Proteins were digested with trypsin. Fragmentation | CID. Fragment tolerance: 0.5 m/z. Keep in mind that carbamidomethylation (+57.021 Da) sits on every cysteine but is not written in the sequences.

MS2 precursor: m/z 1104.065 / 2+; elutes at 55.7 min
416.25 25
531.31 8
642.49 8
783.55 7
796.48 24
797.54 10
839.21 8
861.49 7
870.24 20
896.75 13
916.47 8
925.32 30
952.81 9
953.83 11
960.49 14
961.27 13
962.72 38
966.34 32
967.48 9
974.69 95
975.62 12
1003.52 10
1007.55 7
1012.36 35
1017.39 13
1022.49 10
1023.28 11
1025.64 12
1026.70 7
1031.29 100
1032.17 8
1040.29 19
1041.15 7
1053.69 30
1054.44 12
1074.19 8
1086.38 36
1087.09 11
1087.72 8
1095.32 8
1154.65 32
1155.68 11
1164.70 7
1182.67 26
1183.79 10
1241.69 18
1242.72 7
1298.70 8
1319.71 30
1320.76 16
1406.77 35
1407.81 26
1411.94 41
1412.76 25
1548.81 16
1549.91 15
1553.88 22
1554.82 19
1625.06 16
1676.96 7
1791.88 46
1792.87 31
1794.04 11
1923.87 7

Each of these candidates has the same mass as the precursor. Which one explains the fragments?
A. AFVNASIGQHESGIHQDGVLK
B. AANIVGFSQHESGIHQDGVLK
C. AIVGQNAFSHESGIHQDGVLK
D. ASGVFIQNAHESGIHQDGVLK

(C)
The counts of b and y ions that match are 20 for A, 22 for B, 27 for C and 20 for D.

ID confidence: 99%
Labelled peaks: 416.25 = y4; 531.31 = y5; 642.49 = y6-NH3; 783.55 = b8-H2O; 796.48 = y7; 797.54 = y7 13C; 839.21 = b16^2+; 870.24 = y16^2+; 896.75 = b17^2+; 925.32 = b18^2+ or y17-H2O^2+; 962.72 = y18^2+; 974.69 = b19^2+; 1007.55 = b10-H2O; 1012.36 = y19^2+; 1025.64 = b10; 1026.70 = b10 13C; 1031.29 = b20^2+; 1053.69 = y10; 1095.32 = precursor-H2O^2+; 1154.65 = b11; 1155.68 = b11 13C; 1164.70 = y11-H2O; 1182.67 = y11; 1183.79 = y11 13C; 1241.69 = b12; 1242.72 = b12 13C; 1298.70 = b13; 1319.71 = y12; 1320.76 = y12 13C; 1406.77 = y13; 1407.81 = y13 13C; 1411.94 = b14; 1412.76 = b14 13C; 1548.81 = b15; 1549.91 = b15 13C; 1553.88 = y14; 1554.82 = y14 13C; 1625.06 = y15; 1676.96 = b16; 1791.88 = b17; 1792.87 = b17 13C; 1923.87 = y18